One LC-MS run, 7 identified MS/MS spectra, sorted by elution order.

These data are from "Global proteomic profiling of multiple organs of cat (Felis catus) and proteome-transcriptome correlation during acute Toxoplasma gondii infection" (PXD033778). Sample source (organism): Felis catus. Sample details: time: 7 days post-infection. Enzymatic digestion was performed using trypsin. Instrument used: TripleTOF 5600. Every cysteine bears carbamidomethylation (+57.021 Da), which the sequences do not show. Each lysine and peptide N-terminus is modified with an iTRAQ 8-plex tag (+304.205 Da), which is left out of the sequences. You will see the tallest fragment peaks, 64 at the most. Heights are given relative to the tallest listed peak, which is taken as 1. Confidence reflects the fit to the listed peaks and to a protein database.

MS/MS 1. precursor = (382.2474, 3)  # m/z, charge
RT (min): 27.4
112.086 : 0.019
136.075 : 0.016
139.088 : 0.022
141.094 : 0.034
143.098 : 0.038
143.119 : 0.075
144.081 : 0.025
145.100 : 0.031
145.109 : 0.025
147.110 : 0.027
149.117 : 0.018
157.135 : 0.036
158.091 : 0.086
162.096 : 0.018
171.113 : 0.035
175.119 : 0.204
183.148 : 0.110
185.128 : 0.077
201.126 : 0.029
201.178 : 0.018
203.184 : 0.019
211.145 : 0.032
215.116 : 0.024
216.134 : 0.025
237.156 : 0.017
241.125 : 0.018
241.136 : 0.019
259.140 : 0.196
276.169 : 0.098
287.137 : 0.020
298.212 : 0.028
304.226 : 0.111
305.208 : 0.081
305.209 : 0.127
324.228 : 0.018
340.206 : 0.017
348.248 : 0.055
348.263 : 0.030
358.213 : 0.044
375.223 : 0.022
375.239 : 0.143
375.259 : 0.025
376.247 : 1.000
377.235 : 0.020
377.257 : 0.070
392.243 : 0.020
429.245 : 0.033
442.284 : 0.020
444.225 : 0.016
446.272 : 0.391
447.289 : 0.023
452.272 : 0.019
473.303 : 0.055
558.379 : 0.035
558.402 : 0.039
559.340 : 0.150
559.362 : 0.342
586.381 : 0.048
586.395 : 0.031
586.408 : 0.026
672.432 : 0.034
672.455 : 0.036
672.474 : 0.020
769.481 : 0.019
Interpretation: APIIAVTR [0.99]
Elemental formula: C45[13C]7H93N14[15N]O13
Precursor mass error: -6.9 ppm
Cleavages seen: 7 of 7
Explained peaks:
112.086 : 0.019 <immonium R-NH3>
136.075 : 0.016 <unknown>
139.088 : 0.022 <unknown>
141.094 : 0.034 <unknown>
143.098 : 0.038 <unknown>
143.119 : 0.075 <int AV-CO>
144.081 : 0.025 <unknown>
145.100 : 0.031 <unknown>
145.109 : 0.025 <unknown>
147.110 : 0.027 <unknown>
149.117 : 0.018 <unknown>
157.135 : 0.036 <int IA-CO>
158.091 : 0.086 <y1-NH3>
162.096 : 0.018 <unknown>
171.113 : 0.035 <int AV>
175.119 : 0.204 <y1>
183.148 : 0.110 <int PI-CO>
185.128 : 0.077 <int IA>
201.126 : 0.029 <unknown>
201.178 : 0.018 <unknown>
203.184 : 0.019 <unknown>
211.145 : 0.032 <int PI>
215.116 : 0.024 <unknown>
216.134 : 0.025 <unknown>
237.156 : 0.017 <unknown>
241.125 : 0.018 <unknown>
241.136 : 0.019 <unknown>
259.140 : 0.196 <y2-NH3>
276.169 : 0.098 <y2>
287.137 : 0.020 <unknown>
298.212 : 0.028 <int IIA>
304.226 : 0.111 <unknown>
305.208 : 0.081 <unknown>
305.209 : 0.127 <unknown>
324.228 : 0.018 <int PII>
340.206 : 0.017 <unknown>
348.248 : 0.055 <a1>
348.263 : 0.030 <unknown>
358.213 : 0.044 <y3-NH3>
375.223 : 0.022 <unknown>
375.239 : 0.143 <y3>
375.259 : 0.025 <unknown>
376.247 : 1.000 <b1>
377.235 : 0.020 <unknown>
377.257 : 0.070 <unknown>
392.243 : 0.020 <unknown>
429.245 : 0.033 <y4-NH3>
442.284 : 0.020 <unknown>
444.225 : 0.016 <unknown>
446.272 : 0.391 <y4>
447.289 : 0.023 <unknown>
452.272 : 0.019 <unknown>
473.303 : 0.055 <b2>
558.379 : 0.035 <unknown>
558.402 : 0.039 <a3>
559.340 : 0.150 <unknown>
559.362 : 0.342 <y5>
586.381 : 0.048 <b3>
586.395 : 0.031 <unknown>
586.408 : 0.026 <unknown>
672.432 : 0.034 <y6>
672.455 : 0.036 <unknown>
672.474 : 0.020 <unknown>
769.481 : 0.019 <y7>

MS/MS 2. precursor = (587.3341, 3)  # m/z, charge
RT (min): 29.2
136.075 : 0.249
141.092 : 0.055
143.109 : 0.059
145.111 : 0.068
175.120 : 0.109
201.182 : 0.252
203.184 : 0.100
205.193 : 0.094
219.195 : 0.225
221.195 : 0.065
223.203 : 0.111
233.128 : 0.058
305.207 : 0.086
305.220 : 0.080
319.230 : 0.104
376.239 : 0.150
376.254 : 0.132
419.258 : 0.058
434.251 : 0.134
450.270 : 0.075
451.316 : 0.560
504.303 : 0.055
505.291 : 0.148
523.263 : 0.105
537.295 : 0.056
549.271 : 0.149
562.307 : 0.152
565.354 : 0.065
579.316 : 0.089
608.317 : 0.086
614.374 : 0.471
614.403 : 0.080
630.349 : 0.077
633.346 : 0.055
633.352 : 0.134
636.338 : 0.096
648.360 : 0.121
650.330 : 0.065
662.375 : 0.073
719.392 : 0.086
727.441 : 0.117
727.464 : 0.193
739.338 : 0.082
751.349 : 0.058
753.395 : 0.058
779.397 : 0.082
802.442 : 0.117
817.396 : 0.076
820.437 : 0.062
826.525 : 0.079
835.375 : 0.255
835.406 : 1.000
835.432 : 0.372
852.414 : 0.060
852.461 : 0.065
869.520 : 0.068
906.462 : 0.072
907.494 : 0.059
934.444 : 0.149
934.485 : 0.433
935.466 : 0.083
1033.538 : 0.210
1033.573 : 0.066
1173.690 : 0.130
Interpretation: AEGASDVVLYK [0.99]
Elemental formula: C65[13C]14H130N18[15N]2O24
Precursor mass error: -9.8 ppm
Cleavages seen: 9 of 10
Explained peaks:
136.075 : 0.249 <immonium Y>
141.092 : 0.055 <unknown>
143.109 : 0.059 <unknown>
145.111 : 0.068 <unknown>
175.120 : 0.109 <unknown>
201.182 : 0.252 <unknown>
203.184 : 0.100 <unknown>
205.193 : 0.094 <unknown>
219.195 : 0.225 <unknown>
221.195 : 0.065 <unknown>
223.203 : 0.111 <unknown>
233.128 : 0.058 <unknown>
305.207 : 0.086 <unknown>
305.220 : 0.080 <unknown>
319.230 : 0.104 <unknown>
376.239 : 0.150 <unknown>
376.254 : 0.132 <b1>
419.258 : 0.058 <unknown>
434.251 : 0.134 <unknown>
450.270 : 0.075 <unknown>
451.316 : 0.560 <y1>
504.303 : 0.055 <unknown>
505.291 : 0.148 <b2>
523.263 : 0.105 <unknown>
537.295 : 0.056 <unknown>
549.271 : 0.149 <unknown>
562.307 : 0.152 <b3>
565.354 : 0.065 <unknown>
579.316 : 0.089 <unknown>
608.317 : 0.086 <unknown>
614.374 : 0.471 <y2>
614.403 : 0.080 <unknown>
630.349 : 0.077 <unknown>
633.346 : 0.055 <unknown>
633.352 : 0.134 <b4>
636.338 : 0.096 <unknown>
648.360 : 0.121 <unknown>
650.330 : 0.065 <unknown>
662.375 : 0.073 <unknown>
719.392 : 0.086 <unknown>
727.441 : 0.117 <unknown>
727.464 : 0.193 <y3>
739.338 : 0.082 <unknown>
751.349 : 0.058 <unknown>
753.395 : 0.058 <unknown>
779.397 : 0.082 <unknown>
802.442 : 0.117 <unknown>
817.396 : 0.076 <b6-H2O>
820.437 : 0.062 <unknown>
826.525 : 0.079 <y4>
835.375 : 0.255 <unknown>
835.406 : 1.000 <b6>
835.432 : 0.372 <unknown>
852.414 : 0.060 <unknown>
852.461 : 0.065 <unknown>
869.520 : 0.068 <unknown>
906.462 : 0.072 <unknown>
907.494 : 0.059 <unknown>
934.444 : 0.149 <unknown>
934.485 : 0.433 <b7>
935.466 : 0.083 <unknown>
1033.538 : 0.210 <b8>
1033.573 : 0.066 <unknown>
1173.690 : 0.130 <unknown>

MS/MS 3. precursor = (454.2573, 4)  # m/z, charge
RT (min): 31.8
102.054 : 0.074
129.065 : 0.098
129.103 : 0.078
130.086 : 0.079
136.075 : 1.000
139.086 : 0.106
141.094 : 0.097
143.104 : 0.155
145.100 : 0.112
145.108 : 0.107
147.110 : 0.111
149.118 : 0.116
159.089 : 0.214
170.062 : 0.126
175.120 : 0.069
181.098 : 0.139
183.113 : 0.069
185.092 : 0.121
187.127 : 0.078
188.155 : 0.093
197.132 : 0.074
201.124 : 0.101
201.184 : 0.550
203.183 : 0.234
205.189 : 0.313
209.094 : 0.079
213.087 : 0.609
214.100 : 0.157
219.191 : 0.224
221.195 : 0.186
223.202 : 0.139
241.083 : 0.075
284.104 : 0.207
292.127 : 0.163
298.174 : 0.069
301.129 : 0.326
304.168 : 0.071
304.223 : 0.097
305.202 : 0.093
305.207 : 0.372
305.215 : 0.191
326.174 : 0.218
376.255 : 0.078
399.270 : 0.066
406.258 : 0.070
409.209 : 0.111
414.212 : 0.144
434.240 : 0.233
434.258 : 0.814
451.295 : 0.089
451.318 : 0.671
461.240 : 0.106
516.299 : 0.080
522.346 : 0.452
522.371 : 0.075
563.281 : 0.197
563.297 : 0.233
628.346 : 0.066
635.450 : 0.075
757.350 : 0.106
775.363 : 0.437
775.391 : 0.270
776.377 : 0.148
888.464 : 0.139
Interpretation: EEPDIYQIAK [0.99]
Elemental formula: C68[13C]14H132N18[15N]2O25
Precursor mass error: -4.5 ppm
Cleavages seen: 7 of 9
Explained peaks:
102.054 : 0.074 <immonium E>
129.065 : 0.098 <unknown>
129.103 : 0.078 <unknown>
130.086 : 0.079 <unknown>
136.075 : 1.000 <immonium Y>
139.086 : 0.106 <unknown>
141.094 : 0.097 <unknown>
143.104 : 0.155 <unknown>
145.100 : 0.112 <unknown>
145.108 : 0.107 <unknown>
147.110 : 0.111 <unknown>
149.118 : 0.116 <unknown>
159.089 : 0.214 <unknown>
170.062 : 0.126 <unknown>
175.120 : 0.069 <unknown>
181.098 : 0.139 <unknown>
183.113 : 0.069 <unknown>
185.092 : 0.121 <unknown>
187.127 : 0.078 <unknown>
188.155 : 0.093 <unknown>
197.132 : 0.074 <unknown>
201.124 : 0.101 <unknown>
201.184 : 0.550 <unknown>
203.183 : 0.234 <unknown>
205.189 : 0.313 <unknown>
209.094 : 0.079 <unknown>
213.087 : 0.609 <unknown>
214.100 : 0.157 <unknown>
219.191 : 0.224 <unknown>
221.195 : 0.186 <unknown>
223.202 : 0.139 <unknown>
241.083 : 0.075 <unknown>
284.104 : 0.207 <unknown>
292.127 : 0.163 <unknown>
298.174 : 0.069 <unknown>
301.129 : 0.326 <unknown>
304.168 : 0.071 <unknown>
304.223 : 0.097 <unknown>
305.202 : 0.093 <unknown>
305.207 : 0.372 <unknown>
305.215 : 0.191 <cleaved tag>
326.174 : 0.218 <int PDI>
376.255 : 0.078 <unknown>
399.270 : 0.066 <unknown>
406.258 : 0.070 <a1>
409.209 : 0.111 <unknown>
414.212 : 0.144 <unknown>
434.240 : 0.233 <unknown>
434.258 : 0.814 <b1>
451.295 : 0.089 <unknown>
451.318 : 0.671 <y1>
461.240 : 0.106 <unknown>
516.299 : 0.080 <unknown>
522.346 : 0.452 <y2>
522.371 : 0.075 <unknown>
563.281 : 0.197 <unknown>
563.297 : 0.233 <b2>
628.346 : 0.066 <unknown>
635.450 : 0.075 <y3>
757.350 : 0.106 <unknown>
775.363 : 0.437 <unknown>
775.391 : 0.270 <b4>
776.377 : 0.148 <unknown>
888.464 : 0.139 <b5>

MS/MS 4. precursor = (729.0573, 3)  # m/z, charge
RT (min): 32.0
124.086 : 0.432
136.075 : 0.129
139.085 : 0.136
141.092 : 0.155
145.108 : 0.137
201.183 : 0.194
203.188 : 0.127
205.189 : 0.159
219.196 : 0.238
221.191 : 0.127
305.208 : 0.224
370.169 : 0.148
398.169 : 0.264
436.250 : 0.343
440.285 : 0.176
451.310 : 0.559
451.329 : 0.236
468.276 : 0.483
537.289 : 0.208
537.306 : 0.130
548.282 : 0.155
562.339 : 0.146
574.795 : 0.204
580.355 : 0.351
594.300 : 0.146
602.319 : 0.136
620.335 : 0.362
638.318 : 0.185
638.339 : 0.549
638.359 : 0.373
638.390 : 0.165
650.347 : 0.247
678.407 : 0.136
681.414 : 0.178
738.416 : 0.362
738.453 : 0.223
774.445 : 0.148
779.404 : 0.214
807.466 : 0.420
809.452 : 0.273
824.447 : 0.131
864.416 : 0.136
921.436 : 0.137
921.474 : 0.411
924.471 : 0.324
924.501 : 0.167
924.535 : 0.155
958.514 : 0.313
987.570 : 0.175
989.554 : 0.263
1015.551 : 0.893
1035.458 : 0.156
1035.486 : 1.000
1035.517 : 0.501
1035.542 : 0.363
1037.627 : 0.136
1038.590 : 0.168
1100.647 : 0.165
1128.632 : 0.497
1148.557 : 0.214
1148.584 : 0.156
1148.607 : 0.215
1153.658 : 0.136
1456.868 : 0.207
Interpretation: MTTPEGNILDAGTEK [0.99]
Elemental formula: C79[13C]14H157N23[15N]2O32S
Precursor mass error: -2.6 ppm
Cleavages seen: 12 of 14
Explained peaks:
124.086 : 0.432 <unknown>
136.075 : 0.129 <unknown>
139.085 : 0.136 <unknown>
141.092 : 0.155 <unknown>
145.108 : 0.137 <unknown>
201.183 : 0.194 <unknown>
203.188 : 0.127 <unknown>
205.189 : 0.159 <unknown>
219.196 : 0.238 <unknown>
221.191 : 0.127 <unknown>
305.208 : 0.224 <cleaved tag>
370.169 : 0.148 <unknown>
398.169 : 0.264 <unknown>
436.250 : 0.343 <b1>
440.285 : 0.176 <unknown>
451.310 : 0.559 <y1>
451.329 : 0.236 <unknown>
468.276 : 0.483 <unknown>
537.289 : 0.208 <unknown>
537.306 : 0.130 <b2>
548.282 : 0.155 <unknown>
562.339 : 0.146 <y2-H2O>
574.795 : 0.204 <unknown>
580.355 : 0.351 <y2>
594.300 : 0.146 <unknown>
602.319 : 0.136 <unknown>
620.335 : 0.362 <b3-H2O>
638.318 : 0.185 <unknown>
638.339 : 0.549 <b3>
638.359 : 0.373 <unknown>
638.390 : 0.165 <unknown>
650.347 : 0.247 <unknown>
678.407 : 0.136 <unknown>
681.414 : 0.178 <y3>
738.416 : 0.362 <y4>
738.453 : 0.223 <unknown>
774.445 : 0.148 <unknown>
779.404 : 0.214 <unknown>
807.466 : 0.420 <unknown>
809.452 : 0.273 <y5>
824.447 : 0.131 <unknown>
864.416 : 0.136 <unknown>
921.436 : 0.137 <unknown>
921.474 : 0.411 <b6>
924.471 : 0.324 <unknown>
924.501 : 0.167 <y6>
924.535 : 0.155 <unknown>
958.514 : 0.313 <unknown>
987.570 : 0.175 <unknown>
989.554 : 0.263 <unknown>
1015.551 : 0.893 <unknown>
1035.458 : 0.156 <unknown>
1035.486 : 1.000 <unknown>
1035.517 : 0.501 <b7>
1035.542 : 0.363 <unknown>
1037.627 : 0.136 <unknown>
1038.590 : 0.168 <unknown>
1100.647 : 0.165 <unknown>
1128.632 : 0.497 <unknown>
1148.557 : 0.214 <unknown>
1148.584 : 0.156 <b8>
1148.607 : 0.215 <unknown>
1153.658 : 0.136 <unknown>
1456.868 : 0.207 <unknown>

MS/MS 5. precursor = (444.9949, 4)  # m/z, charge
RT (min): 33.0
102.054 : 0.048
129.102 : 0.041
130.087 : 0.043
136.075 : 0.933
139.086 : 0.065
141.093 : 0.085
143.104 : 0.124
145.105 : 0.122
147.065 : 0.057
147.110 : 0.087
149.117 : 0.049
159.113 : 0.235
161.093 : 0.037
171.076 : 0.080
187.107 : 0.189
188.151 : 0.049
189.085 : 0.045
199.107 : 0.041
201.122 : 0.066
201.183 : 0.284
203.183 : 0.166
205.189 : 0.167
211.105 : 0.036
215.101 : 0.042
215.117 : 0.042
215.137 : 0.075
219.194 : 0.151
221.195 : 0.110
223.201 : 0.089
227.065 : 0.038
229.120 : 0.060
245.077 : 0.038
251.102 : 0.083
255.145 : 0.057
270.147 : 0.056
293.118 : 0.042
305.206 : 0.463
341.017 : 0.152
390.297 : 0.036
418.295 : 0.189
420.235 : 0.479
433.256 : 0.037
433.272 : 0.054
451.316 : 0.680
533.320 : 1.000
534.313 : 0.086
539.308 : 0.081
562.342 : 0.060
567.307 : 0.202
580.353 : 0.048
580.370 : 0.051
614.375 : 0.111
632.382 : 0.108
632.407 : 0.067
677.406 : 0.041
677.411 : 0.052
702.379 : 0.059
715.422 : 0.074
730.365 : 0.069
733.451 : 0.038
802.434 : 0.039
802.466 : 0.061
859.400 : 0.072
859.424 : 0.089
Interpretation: LDVTSVEDYK [0.90]
Elemental formula: C65[13C]14H129N17[15N]2O26
Precursor mass error: -14.7 ppm
Cleavages seen: 6 of 9
Explained peaks:
102.054 : 0.048 <immonium E>
129.102 : 0.041 <unknown>
130.087 : 0.043 <unknown>
136.075 : 0.933 <immonium Y>
139.086 : 0.065 <unknown>
141.093 : 0.085 <unknown>
143.104 : 0.124 <unknown>
145.105 : 0.122 <unknown>
147.065 : 0.057 <unknown>
147.110 : 0.087 <unknown>
149.117 : 0.049 <unknown>
159.113 : 0.235 <unknown>
161.093 : 0.037 <unknown>
171.076 : 0.080 <unknown>
187.107 : 0.189 <unknown>
188.151 : 0.049 <unknown>
189.085 : 0.045 <unknown>
199.107 : 0.041 <unknown>
201.122 : 0.066 <unknown>
201.183 : 0.284 <unknown>
203.183 : 0.166 <unknown>
205.189 : 0.167 <unknown>
211.105 : 0.036 <unknown>
215.101 : 0.042 <unknown>
215.117 : 0.042 <unknown>
215.137 : 0.075 <unknown>
219.194 : 0.151 <unknown>
221.195 : 0.110 <unknown>
223.201 : 0.089 <unknown>
227.065 : 0.038 <unknown>
229.120 : 0.060 <unknown>
245.077 : 0.038 <unknown>
251.102 : 0.083 <unknown>
255.145 : 0.057 <unknown>
270.147 : 0.056 <unknown>
293.118 : 0.042 <unknown>
305.206 : 0.463 <unknown>
341.017 : 0.152 <unknown>
390.297 : 0.036 <a1>
418.295 : 0.189 <b1>
420.235 : 0.479 <unknown>
433.256 : 0.037 <unknown>
433.272 : 0.054 <unknown>
451.316 : 0.680 <y1>
533.320 : 1.000 <b2>
534.313 : 0.086 <unknown>
539.308 : 0.081 <unknown>
562.342 : 0.060 <unknown>
567.307 : 0.202 <unknown>
580.353 : 0.048 <unknown>
580.370 : 0.051 <unknown>
614.375 : 0.111 <y2>
632.382 : 0.108 <b3>
632.407 : 0.067 <unknown>
677.406 : 0.041 <unknown>
677.411 : 0.052 <unknown>
702.379 : 0.059 <unknown>
715.422 : 0.074 <b4-H2O>
730.365 : 0.069 <unknown>
733.451 : 0.038 <b4>
802.434 : 0.039 <unknown>
802.466 : 0.061 <b5-H2O>
859.400 : 0.072 <unknown>
859.424 : 0.089 <unknown>

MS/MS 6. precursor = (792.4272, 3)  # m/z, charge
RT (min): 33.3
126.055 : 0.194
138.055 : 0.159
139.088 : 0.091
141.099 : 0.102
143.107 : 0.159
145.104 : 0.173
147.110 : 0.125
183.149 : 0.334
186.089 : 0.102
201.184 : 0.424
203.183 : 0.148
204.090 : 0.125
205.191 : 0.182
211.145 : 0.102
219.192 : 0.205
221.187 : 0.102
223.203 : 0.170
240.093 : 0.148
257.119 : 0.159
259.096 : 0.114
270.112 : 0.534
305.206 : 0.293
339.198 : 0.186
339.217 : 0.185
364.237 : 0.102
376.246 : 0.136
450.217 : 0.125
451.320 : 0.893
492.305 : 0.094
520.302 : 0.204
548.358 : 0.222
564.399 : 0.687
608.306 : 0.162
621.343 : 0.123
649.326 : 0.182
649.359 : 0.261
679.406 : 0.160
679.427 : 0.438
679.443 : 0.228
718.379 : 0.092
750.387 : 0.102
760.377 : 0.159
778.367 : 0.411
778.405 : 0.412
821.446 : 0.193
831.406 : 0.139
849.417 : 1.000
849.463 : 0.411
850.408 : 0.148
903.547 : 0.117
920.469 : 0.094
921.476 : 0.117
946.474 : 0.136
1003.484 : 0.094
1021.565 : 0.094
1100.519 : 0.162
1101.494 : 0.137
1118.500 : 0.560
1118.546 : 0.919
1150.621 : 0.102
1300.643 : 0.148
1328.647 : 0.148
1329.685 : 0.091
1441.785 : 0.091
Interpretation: SQEEAPGDPIQQLNLK [0.90]
Elemental formula: C89[13C]14H171N27[15N]2O34
Precursor mass error: -15.0 ppm
Cleavages seen: 8 of 15
Explained peaks:
126.055 : 0.194 <unknown>
138.055 : 0.159 <unknown>
139.088 : 0.091 <unknown>
141.099 : 0.102 <unknown>
143.107 : 0.159 <unknown>
145.104 : 0.173 <unknown>
147.110 : 0.125 <unknown>
183.149 : 0.334 <unknown>
186.089 : 0.102 <unknown>
201.184 : 0.424 <unknown>
203.183 : 0.148 <unknown>
204.090 : 0.125 <unknown>
205.191 : 0.182 <unknown>
211.145 : 0.102 <unknown>
219.192 : 0.205 <unknown>
221.187 : 0.102 <unknown>
223.203 : 0.170 <unknown>
240.093 : 0.148 <unknown>
257.119 : 0.159 <unknown>
259.096 : 0.114 <unknown>
270.112 : 0.534 <unknown>
305.206 : 0.293 <unknown>
339.198 : 0.186 <int PIQ>
339.217 : 0.185 <unknown>
364.237 : 0.102 <unknown>
376.246 : 0.136 <unknown>
450.217 : 0.125 <unknown>
451.320 : 0.893 <y1>
492.305 : 0.094 <a2>
520.302 : 0.204 <b2>
548.358 : 0.222 <unknown>
564.399 : 0.687 <y2>
608.306 : 0.162 <unknown>
621.343 : 0.123 <a3>
649.326 : 0.182 <unknown>
649.359 : 0.261 <unknown>
679.406 : 0.160 <unknown>
679.427 : 0.438 <unknown>
679.443 : 0.228 <unknown>
718.379 : 0.092 <unknown>
750.387 : 0.102 <unknown>
760.377 : 0.159 <b4-H2O>
778.367 : 0.411 <unknown>
778.405 : 0.412 <unknown>
821.446 : 0.193 <unknown>
831.406 : 0.139 <b5-H2O>
849.417 : 1.000 <b5>
849.463 : 0.411 <unknown>
850.408 : 0.148 <unknown>
903.547 : 0.117 <unknown>
920.469 : 0.094 <unknown>
921.476 : 0.117 <unknown>
946.474 : 0.136 <b6>
1003.484 : 0.094 <b7>
1021.565 : 0.094 <unknown>
1100.519 : 0.162 <b8-H2O>
1101.494 : 0.137 <b8-NH3>
1118.500 : 0.560 <unknown>
1118.546 : 0.919 <b8>
1150.621 : 0.102 <unknown>
1300.643 : 0.148 <unknown>
1328.647 : 0.148 <b10>
1329.685 : 0.091 <unknown>
1441.785 : 0.091 <unknown>

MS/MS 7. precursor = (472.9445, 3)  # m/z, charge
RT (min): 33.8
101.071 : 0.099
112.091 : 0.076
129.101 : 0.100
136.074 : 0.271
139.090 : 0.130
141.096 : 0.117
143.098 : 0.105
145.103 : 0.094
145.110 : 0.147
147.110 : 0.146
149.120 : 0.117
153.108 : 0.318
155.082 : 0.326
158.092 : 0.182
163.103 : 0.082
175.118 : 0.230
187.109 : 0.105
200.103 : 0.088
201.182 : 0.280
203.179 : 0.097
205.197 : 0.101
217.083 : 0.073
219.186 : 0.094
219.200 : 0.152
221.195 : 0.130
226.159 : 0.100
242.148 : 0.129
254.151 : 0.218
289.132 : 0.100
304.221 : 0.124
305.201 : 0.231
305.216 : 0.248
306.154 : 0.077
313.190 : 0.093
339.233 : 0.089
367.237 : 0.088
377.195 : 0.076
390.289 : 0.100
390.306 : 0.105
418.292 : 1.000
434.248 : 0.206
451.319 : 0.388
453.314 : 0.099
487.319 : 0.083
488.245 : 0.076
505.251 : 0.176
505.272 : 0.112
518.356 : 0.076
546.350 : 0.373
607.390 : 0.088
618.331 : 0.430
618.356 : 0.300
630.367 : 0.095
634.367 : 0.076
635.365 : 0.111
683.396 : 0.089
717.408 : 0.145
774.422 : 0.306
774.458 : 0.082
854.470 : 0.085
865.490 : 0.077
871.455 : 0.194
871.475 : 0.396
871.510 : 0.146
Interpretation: LQPGVLQAMR [0.99]
Elemental formula: C55[13C]7H109N18[15N]O16S
Precursor mass error: -7.7 ppm
Cleavages seen: 9 of 9
Explained peaks:
101.071 : 0.099 <immonium Q>
112.091 : 0.076 <unknown>
129.101 : 0.100 <unknown>
136.074 : 0.271 <unknown>
139.090 : 0.130 <unknown>
141.096 : 0.117 <unknown>
143.098 : 0.105 <unknown>
145.103 : 0.094 <unknown>
145.110 : 0.147 <unknown>
147.110 : 0.146 <unknown>
149.120 : 0.117 <unknown>
153.108 : 0.318 <unknown>
155.082 : 0.326 <unknown>
158.092 : 0.182 <y1-NH3>
163.103 : 0.082 <unknown>
175.118 : 0.230 <y1>
187.109 : 0.105 <unknown>
200.103 : 0.088 <unknown>
201.182 : 0.280 <unknown>
203.179 : 0.097 <unknown>
205.197 : 0.101 <unknown>
217.083 : 0.073 <unknown>
219.186 : 0.094 <unknown>
219.200 : 0.152 <unknown>
221.195 : 0.130 <unknown>
226.159 : 0.100 <unknown>
242.148 : 0.129 <unknown>
254.151 : 0.218 <unknown>
289.132 : 0.100 <y2-NH3>
304.221 : 0.124 <unknown>
305.201 : 0.231 <unknown>
305.216 : 0.248 <unknown>
306.154 : 0.077 <y2>
313.190 : 0.093 <unknown>
339.233 : 0.089 <unknown>
367.237 : 0.088 <unknown>
377.195 : 0.076 <y3>
390.289 : 0.100 <unknown>
390.306 : 0.105 <a1>
418.292 : 1.000 <b1>
434.248 : 0.206 <unknown>
451.319 : 0.388 <unknown>
453.314 : 0.099 <unknown>
487.319 : 0.083 <unknown>
488.245 : 0.076 <unknown>
505.251 : 0.176 <y4>
505.272 : 0.112 <unknown>
518.356 : 0.076 <a2>
546.350 : 0.373 <b2>
607.390 : 0.088 <unknown>
618.331 : 0.430 <y5>
618.356 : 0.300 <unknown>
630.367 : 0.095 <unknown>
634.367 : 0.076 <unknown>
635.365 : 0.111 <unknown>
683.396 : 0.089 <b4-NH3>
717.408 : 0.145 <y6>
774.422 : 0.306 <y7>
774.458 : 0.082 <unknown>
854.470 : 0.085 <unknown>
865.490 : 0.077 <unknown>
871.455 : 0.194 <unknown>
871.475 : 0.396 <y8>
871.510 : 0.146 <unknown>